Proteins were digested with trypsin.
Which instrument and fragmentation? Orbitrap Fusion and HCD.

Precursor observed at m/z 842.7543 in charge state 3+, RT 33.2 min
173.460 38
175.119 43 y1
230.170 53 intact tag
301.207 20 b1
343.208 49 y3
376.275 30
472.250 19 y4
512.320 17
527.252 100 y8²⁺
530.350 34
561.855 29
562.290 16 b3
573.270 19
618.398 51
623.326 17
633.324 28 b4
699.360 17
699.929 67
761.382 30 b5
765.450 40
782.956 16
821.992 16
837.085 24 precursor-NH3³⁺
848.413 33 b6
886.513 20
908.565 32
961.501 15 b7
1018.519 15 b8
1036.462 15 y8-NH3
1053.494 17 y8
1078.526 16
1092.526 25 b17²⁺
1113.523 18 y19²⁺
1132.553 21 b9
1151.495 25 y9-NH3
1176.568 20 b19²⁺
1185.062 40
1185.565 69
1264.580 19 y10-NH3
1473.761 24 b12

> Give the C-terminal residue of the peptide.
Arginine, written R.

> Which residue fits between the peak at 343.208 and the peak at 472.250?
The match is glutamate (E): gap 129.042, residue mass 129.043.

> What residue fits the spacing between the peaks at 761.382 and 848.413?
The distance between the peaks is 87.031, which fits the residue mass of serine (S), 87.032.

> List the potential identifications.
[TMT6plex]-AC[Carbamidomethyl]TAQSLGNLLDMMYREPAR - very high

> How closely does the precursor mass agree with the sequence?
Calculation gives m/z 842.7537, hence an error of +0.7 ppm.

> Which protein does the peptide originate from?
Deoxyguanosine kinase, mitochondrial (DGUOK, Q16854), residues 86 to 105.